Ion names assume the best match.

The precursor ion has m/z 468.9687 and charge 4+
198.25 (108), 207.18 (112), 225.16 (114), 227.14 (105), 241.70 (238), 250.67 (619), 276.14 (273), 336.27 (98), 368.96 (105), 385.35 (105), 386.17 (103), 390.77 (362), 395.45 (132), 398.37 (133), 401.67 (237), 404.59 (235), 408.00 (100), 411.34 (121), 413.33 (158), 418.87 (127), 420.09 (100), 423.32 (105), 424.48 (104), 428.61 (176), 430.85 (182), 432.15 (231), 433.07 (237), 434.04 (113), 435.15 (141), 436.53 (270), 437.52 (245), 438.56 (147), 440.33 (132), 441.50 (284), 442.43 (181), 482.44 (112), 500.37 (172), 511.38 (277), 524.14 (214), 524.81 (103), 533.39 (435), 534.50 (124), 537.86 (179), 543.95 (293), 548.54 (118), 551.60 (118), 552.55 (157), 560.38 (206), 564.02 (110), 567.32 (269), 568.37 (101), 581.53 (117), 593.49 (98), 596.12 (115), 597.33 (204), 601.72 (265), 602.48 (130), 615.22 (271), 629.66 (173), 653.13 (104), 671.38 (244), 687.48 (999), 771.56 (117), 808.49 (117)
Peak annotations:
276.14 → y(2)
413.33 → y(3)
500.37 → y(4)
250.67 → y(4) 2+
615.22 → y(5)
771.56 → y(6)
533.39 → y(8) 2+
601.72 → y(9) 2+
398.37 → b(4)
511.38 → b(5)
671.38 → b(6)
808.49 → b(7)
687.48 → b(11) 2+
Best candidate: SRPGLC(+57.02)HMYK(+27.99)DSHTR (high, 90%)
PTMs: carbamidomethylation on C6 and formylation on K10 | Molecular formula: C77H121N27O24S2 | Theoretical neutral mass: 1871.8519 Da | Backbone bonds with an ion: 9 of 14 | Residues the ladder does not order: S1-G4, M8-Y9, T14-R15

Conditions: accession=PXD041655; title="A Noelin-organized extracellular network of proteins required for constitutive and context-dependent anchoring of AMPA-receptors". Species in the dataset: Mus musculus and Rattus norvegicus. Conditions of this sample: method: Orbitrap Elite, nanoLC-MS/MS, CID top-10, positive; genotype: wild type; treatment: affinity purification with anti-GluA1-4 antibody mix. The protease here was trypsin. Fragmentation used: CID. Fragment masses are of low resolution, good to about 0.5 m/z.